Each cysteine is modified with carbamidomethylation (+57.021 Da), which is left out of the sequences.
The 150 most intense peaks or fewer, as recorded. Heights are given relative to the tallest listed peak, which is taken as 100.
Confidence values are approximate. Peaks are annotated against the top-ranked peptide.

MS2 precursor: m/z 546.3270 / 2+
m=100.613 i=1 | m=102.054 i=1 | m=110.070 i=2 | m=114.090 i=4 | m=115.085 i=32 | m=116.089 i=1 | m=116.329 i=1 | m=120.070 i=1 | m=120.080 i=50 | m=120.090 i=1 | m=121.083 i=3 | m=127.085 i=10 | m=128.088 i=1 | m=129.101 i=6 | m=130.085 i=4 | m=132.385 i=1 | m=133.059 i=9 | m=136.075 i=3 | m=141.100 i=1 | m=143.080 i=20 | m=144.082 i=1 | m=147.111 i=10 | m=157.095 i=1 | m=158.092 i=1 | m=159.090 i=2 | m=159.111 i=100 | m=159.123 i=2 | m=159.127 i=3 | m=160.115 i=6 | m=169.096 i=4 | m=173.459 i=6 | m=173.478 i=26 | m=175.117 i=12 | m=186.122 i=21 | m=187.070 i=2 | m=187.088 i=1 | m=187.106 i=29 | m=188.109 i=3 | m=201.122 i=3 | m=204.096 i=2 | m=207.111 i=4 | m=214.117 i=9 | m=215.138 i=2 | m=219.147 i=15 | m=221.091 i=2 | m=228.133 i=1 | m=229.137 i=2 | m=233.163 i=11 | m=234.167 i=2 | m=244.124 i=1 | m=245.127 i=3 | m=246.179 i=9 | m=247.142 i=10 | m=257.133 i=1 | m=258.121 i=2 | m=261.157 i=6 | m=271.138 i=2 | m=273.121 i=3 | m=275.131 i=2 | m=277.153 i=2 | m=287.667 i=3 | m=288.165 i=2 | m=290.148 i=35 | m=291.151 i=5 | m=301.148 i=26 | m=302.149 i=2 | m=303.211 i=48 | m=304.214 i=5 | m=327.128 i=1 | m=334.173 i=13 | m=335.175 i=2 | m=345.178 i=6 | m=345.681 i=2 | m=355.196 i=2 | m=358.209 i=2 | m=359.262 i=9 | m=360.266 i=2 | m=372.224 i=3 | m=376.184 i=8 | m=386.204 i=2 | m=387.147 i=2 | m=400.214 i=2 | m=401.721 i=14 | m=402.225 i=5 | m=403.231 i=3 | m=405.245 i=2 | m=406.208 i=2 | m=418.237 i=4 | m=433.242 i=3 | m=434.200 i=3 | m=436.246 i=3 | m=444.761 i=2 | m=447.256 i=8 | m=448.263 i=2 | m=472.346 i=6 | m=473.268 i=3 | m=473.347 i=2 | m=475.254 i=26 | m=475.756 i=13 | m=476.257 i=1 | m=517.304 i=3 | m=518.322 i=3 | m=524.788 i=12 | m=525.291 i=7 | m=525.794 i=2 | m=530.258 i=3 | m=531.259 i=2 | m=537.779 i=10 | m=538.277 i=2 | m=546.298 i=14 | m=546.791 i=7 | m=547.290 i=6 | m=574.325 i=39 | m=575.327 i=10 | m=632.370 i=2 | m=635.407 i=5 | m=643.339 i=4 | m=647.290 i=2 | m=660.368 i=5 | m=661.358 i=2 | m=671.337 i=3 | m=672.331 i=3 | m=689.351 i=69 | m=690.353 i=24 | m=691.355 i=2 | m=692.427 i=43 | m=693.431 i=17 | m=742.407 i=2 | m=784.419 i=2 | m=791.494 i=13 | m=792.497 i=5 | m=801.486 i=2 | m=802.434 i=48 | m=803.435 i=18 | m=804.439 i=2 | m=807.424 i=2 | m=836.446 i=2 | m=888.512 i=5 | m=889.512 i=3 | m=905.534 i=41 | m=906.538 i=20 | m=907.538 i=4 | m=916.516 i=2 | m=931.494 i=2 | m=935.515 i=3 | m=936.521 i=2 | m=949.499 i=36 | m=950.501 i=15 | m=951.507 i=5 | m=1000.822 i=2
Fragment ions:
mz,ion
159.111,a2
692.427,y6
905.534,y8
187.106,b2
301.148,b3
906.538,y8 13C
693.431,y6 13C
791.494,y7
334.173,int GYL
147.111,y1
359.262,y3
246.179,y2
447.256,int GYLL
160.115,a2 13C
129.101,y1-H2O
472.346,y4
888.512,y8-NH3
635.407,y5
792.497,y7 13C
130.085,y1-NH3
907.538,y8 13C2
169.096,b2-H2O
889.512,y8-NH3 13C
434.200,int NVGY
433.242,int VGYL
136.075,immonium Y
372.224,a4
188.109,b2 13C
302.149,b3 13C
335.175,int GYL 13C
473.347,y4 13C
271.138,int NVG
448.263,int GYLL 13C
444.761,y8-NH3 2+
360.266,y3 13C
400.214,b4
Proposed sequence: SVNVGYLLVK - 99%
Theoretical neutral mass: 1090.6386 Da
Error: +0.7 ppm
Cleavages seen: 8 of 9
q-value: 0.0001
Protein's organism: Labeo rohita
Measured neutral mass: 1090.639 Da

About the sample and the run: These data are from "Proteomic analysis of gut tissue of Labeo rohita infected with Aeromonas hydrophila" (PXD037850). The biological source of the sample is Labeo rohita. The sample: material: intestine tissue; treatment: vehicle (PBS injection); time: 48 hours post infection. Proteins were digested with trypsin. Run on Orbitrap Fusion, fragmented with HCD.